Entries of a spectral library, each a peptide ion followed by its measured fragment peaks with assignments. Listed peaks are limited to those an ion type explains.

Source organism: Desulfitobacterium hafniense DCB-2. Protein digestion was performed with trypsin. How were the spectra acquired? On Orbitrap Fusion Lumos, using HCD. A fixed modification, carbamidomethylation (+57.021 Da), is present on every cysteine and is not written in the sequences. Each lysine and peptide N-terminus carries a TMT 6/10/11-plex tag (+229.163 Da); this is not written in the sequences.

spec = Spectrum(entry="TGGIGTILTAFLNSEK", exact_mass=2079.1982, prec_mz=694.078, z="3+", Mz=[120.0815,230.1714,376.2788,445.2633,505.3204,558.3491,592.3541,689.3698,698.4092,706.3982,716.4188,819.4839,829.5037,966.5540], intensity=[323,560,340,232,222,204,538,314,344,507,1000,409,595,385], assignment=["imm(F)","tag ion","y1","b3","y2","b4","y3","y4-NH3","b6-H2O","y4","b6","y5","b7","y6"])
Probability: 99%

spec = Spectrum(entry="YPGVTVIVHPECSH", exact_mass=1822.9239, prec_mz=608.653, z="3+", Mz=[110.0719,155.0824,156.0777,199.1088,225.0996,227.1039,230.1715,235.1203,237.1360,243.1101,254.1512,350.2207,355.1998,365.2410,374.6472,383.6527,387.1355,393.2361,403.1418,454.2682,474.1681,514.1738,532.1849,547.3113,611.2269,618.3840,629.2379,646.3804,729.4172,747.4283,748.2863,766.2963,818.5018,828.4875,846.4963,865.3663,959.5807,978.4525,1058.6499], intensity=[1000,66,629,67,90,206,521,126,90,231,61,52,47,137,54,54,275,565,278,52,155,80,114,414,123,116,901,407,412,719,147,119,78,79,601,70,309,45,264], assignment=["imm(H)","int(PG)","y1","int(PE-CO)","y2-H2O","int(PE)","tag ion","int(HP)","int(VH)","y2","int(PGV)","int(IVH)","int(PGVT)","a1","y6-H2O++","y6++","int(PEC)","b1","y3","int(PGVTV)","int(PECS)","y4-H2O","y4","b3","y5-H2O","a4","y5","b4","b5-H2O","b5","y6-H2O","y6","a6","b6-H2O","b6","y7","b7","y8","b8"])
Probability: 99%

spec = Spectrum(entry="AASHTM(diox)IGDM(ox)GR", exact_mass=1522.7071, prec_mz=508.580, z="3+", Mz=[110.0718,158.0931,175.1198,230.1713,232.1414,237.0918,265.0865,298.6729,301.2090,315.1792,340.1916,349.1971,372.2466,379.1779,421.7072,430.2064,430.7128,431.2842,441.2685,459.2788,487.2283,487.2497,515.7656,551.2271,564.2761,568.3436,573.2811,596.3387,600.3130,763.3438,864.3914], intensity=[758,96,242,175,100,55,214,338,106,532,315,252,245,67,342,69,225,112,171,1000,363,61,98,173,54,137,72,125,317,343,303], assignment=["imm(H)","y1-NH3","y1","tag ion","y2","int(TM(diox)-CO)","int(TM(diox))","b4++","b1","y3-CH4SO","b5-H2O++","b5++","b2","y3","b6-H2O++","y4-CH4SO","b6++","a3","b3-H2O","b3","y5-CH4SO","b7++","b8++","y5","b9-H2O++","a4","b9++","b4","y6-CH4SO","y7-CH4SO","y8-CH4SO"])
Probability: 90%

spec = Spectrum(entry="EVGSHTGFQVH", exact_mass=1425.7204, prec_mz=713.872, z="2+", Mz=[101.0716,110.0720,120.0816,156.0777,230.1715,237.1358,239.1151,255.1467,276.1360,306.1464,331.2200,359.2149,361.1975,366.1792,370.2029,411.7215,420.7267,430.2889,434.2056,440.2322,449.2375,458.2840,513.7664,515.3058,522.7724,574.3428,577.7963,584.3268,586.8011,602.3380,636.3353,688.3440,711.4016,721.3860,739.3969,812.4493,822.4337,840.4446,879.4573,897.4655,1016.5394,1044.5337,1144.5980,1172.5924], intensity=[41,710,118,1000,164,66,34,161,54,35,105,267,75,80,319,181,309,68,31,487,477,136,87,188,232,167,75,99,183,616,43,45,207,74,304,33,38,80,44,158,197,172,70,140], assignment=["imm(Q)","imm(H)","imm(F)","y1","tag ion","y2-H2O","int(HT)","y2","int(FQ)","int(TGF)","a1","b1","b5-H2O++","y3-NH3","b5++","b6-H2O++","b6++","a2","int(TGFQ)","b7-H2O++","b7++","b2","b8-H2O++","b3","b8++","a4","b9-H2O++","b4-H2O","b9++","b4","b10++","y6","a5","b5-H2O","b5","a6","b6-H2O","b6","b7-H2O","b7","a8","b8","a9","b9"])
Probability: 99%